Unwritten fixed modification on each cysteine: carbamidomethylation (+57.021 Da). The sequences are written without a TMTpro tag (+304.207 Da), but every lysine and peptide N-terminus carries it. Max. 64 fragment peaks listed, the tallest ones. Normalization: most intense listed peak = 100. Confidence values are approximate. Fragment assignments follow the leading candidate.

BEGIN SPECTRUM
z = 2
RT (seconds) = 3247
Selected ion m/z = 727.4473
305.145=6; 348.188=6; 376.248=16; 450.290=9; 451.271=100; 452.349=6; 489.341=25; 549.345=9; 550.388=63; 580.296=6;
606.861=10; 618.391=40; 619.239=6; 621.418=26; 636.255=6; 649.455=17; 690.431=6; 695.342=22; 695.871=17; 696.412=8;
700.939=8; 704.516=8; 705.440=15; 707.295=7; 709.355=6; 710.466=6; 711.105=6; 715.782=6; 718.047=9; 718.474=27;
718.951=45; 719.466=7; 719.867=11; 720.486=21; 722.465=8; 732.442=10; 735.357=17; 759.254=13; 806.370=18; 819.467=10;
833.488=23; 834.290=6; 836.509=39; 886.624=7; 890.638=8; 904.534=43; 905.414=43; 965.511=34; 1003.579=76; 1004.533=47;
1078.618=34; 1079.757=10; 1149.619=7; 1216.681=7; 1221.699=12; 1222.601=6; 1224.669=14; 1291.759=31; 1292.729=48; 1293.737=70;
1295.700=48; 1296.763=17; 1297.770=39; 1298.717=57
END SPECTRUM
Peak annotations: 550.388: y2, 621.418: y3, 722.465: y4, 836.509: y5, 1078.618: y7, 376.248: b1, 489.341: b2, 618.391: b3, 732.442: b4, 833.488: b5, 904.534: b6, 1003.579: b7, 705.440: y4-17, 819.467: y5-17, 718.951: parent-17(2+)
Interpretation: ALENTAVK (99%)
Matched intensity: 34%
Cleavages seen: 7 of 7
Observed mass: 1452.880 Da
Order taken from the database: none

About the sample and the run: Sample origin: Macaca mulatta. The sample: run type: fraction series; material: seminal fluid; mixed conditions: pre-THC, moderate THC, heavy THC and post-discontinuation samples plus pooled reference. Digestion enzyme: trypsin. MS instrument: Orbitrap Fusion.